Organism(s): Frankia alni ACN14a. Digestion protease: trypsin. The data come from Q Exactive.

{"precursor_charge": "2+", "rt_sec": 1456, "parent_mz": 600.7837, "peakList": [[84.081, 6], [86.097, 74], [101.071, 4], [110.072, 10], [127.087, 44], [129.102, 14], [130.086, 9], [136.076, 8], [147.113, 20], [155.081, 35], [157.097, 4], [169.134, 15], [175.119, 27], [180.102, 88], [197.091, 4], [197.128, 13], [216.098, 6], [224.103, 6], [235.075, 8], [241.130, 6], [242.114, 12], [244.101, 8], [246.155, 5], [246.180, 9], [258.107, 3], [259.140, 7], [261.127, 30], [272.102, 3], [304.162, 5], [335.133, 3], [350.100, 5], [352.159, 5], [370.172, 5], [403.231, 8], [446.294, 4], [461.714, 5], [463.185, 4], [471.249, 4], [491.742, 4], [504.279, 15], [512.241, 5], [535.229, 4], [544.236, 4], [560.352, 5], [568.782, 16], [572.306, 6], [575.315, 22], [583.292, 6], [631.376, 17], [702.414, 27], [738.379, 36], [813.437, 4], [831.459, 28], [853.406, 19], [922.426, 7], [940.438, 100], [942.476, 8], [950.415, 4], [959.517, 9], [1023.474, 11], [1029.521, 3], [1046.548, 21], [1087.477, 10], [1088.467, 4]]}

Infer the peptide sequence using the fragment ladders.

From precursor m/z 600.7837 and charge 2+, the neutral mass comes to 1199.553 Da.

y-ion series, C-terminus onward, starting at 19.018 (water plus a proton):
y1 175.119: +156.101 = R
y2 304.162: +129.043 = E
y3 403.231: +99.069 = V
y4 504.279: +101.048 = T
y5 575.315: +71.036 = A
y6 738.379: +163.064 = Y
y7 853.406: +115.027 = D
y8 940.438: +87.032 = S
y9 1087.477: +147.039 = M(+15.99)
Step from the final y ion to the whole peptide (MH+): 113.08 = L/I

b fragments, read from the N-terminus, starting with one proton (1.007):
b2 261.127: +260.120 = maybe L/I + M(+15.99), or P + Y; order not shown
b4 463.185: +202.058 = maybe A + M, or D + S; order not shown

The assignment is IM[Oxidation]SDYATVER, and calculation gives its mass as 1199.549 Da. Caveat: nothing in these steps tells L from I.

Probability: 99%
Identified fragments:
mz,ion
86.10,imm(L/I)
136.08,imm(Y)
175.12,y1
197.13,b2-64
235.08,internal M[Oxidation]S
261.13,b2
304.16,y2
350.10,internal M[Oxidation]SD
403.23,y3
461.71,y8-18(2+)
463.19,b4
504.28,y4
512.24,y9-64(2+)
535.23,y9-18(2+)
544.24,y9(2+)
568.78,p-64(2+)
575.32,y5
738.38,y6
853.41,y7
922.43,y8-18
940.44,y8
1023.47,y9-64
1087.48,y9